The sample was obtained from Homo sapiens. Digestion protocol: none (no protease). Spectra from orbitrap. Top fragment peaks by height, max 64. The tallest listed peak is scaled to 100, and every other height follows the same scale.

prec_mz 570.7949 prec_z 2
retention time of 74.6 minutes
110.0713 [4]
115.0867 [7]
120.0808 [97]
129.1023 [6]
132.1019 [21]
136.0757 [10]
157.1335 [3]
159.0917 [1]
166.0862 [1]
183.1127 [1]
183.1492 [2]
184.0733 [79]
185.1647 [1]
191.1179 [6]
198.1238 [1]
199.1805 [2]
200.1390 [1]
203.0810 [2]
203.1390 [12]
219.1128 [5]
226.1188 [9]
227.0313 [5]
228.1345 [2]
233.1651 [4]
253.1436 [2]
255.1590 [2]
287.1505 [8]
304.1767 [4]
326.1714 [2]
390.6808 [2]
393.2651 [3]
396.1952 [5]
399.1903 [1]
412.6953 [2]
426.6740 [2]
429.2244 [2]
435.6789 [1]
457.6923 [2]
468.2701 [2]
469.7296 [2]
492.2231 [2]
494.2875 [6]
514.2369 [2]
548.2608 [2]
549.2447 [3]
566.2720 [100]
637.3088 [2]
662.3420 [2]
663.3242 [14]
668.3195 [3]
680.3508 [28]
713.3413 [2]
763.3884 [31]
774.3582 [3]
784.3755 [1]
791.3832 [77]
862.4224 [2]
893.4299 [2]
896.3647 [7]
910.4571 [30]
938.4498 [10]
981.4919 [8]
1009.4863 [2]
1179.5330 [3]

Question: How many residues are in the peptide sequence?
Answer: Residues: 9.

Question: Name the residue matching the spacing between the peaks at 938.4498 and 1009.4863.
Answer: The separation is 71.0365, consistent with alanine (A) at residue mass 71.0371.

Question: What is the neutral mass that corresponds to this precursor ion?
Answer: Multiplying (m/z − 1.00728) by 2 gives a neutral mass of 1139.575 Da.

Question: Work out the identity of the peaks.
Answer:
imm(F) 120.0808
y(1) 132.1019
internal FA-CO 191.1179
internal PQ-CO 198.1238
y(2) 203.1390
internal FA 219.1128
internal PQ 226.1188
b(2)-NH3 287.1505
b(2) 304.1767
b(6)++ 396.1952
b(7)++ 469.7296
b(4)-H2O 548.2608
b(4)-NH3 549.2447
b(4) 566.2720
b(5) 663.3242
a(6) 763.3884
b(6)-NH3 774.3582
b(6) 791.3832
a(7) 910.4571
b(7) 938.4498
a(8) 981.4919
b(8) 1009.4863

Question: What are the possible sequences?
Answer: {"FRFDPQFAL": "confident, 99%"}

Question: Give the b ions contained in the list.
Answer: b2, b4, b5, b6, b7 and b8.

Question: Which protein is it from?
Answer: HLA class II histocompatibility antigen, DQ alpha 1 chain (HLA-DQA1, P01909), residues 77 to 85.

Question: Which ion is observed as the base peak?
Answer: The peak at m/z 566.2720 comes from b(4), that is, the first 4 residues (FRFD), charge 1+.

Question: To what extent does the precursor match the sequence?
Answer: m/z calculated: 570.7955. Resulting error: -1.0 ppm.